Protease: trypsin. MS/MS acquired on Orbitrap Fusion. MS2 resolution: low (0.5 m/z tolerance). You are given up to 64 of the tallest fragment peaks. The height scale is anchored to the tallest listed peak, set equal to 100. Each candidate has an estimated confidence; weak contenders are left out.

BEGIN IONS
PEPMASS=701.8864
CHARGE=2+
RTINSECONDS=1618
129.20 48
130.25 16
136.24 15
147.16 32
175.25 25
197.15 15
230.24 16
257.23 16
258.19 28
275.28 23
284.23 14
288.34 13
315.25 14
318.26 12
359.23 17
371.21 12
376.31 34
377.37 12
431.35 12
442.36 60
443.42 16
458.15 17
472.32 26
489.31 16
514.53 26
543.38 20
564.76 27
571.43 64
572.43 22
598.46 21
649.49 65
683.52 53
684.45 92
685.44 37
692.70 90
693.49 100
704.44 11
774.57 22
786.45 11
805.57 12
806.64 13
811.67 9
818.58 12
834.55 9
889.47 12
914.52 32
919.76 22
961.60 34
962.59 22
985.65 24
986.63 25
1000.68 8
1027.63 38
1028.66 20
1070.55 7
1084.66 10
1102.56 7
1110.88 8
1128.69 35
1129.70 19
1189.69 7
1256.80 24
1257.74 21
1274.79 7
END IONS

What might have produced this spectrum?
* GRIDGVTSQLTQK - 99%

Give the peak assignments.
- 129.20: y1-H2O
- 147.16: y1
- 197.15: b2-NH3
- 257.23: y2-H2O
- 258.19: y2-NH3
- 275.28: y2
- 359.23: y3-NH3
- 376.31: y3
- 377.37: y3 isotope
- 442.36: b4
- 443.42: b4 isotope
- 472.32: y4-NH3 or y9-H2O²⁺
- 489.31: y4
- 514.53: b10²⁺
- 598.46: b6
- 692.70: precursor-H2O²⁺
- 704.44: y6
- 786.45: b8
- 805.57: y7
- 914.52: b9
- 961.60: y9
- 962.59: y9 isotope
- 1027.63: b10
- 1028.66: b10 isotope
- 1128.69: b11
- 1129.70: b11 isotope
- 1189.69: y11
- 1256.80: b12
- 1257.74: b12 isotope

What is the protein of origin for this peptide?
Conserved oligomeric Golgi complex subunit 1 (COG1, Q9FFF3), residues 882 to 894 (not unique: other genes encoding it, 4).

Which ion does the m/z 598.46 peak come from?
What appears at m/z 598.46 is b6, namely the first 6 residues (GRIDGV), charge 1+.

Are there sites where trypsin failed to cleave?
1 missed, following R2.

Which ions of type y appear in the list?
y1, y2, y3, y4, y6, y7, y9 and y11.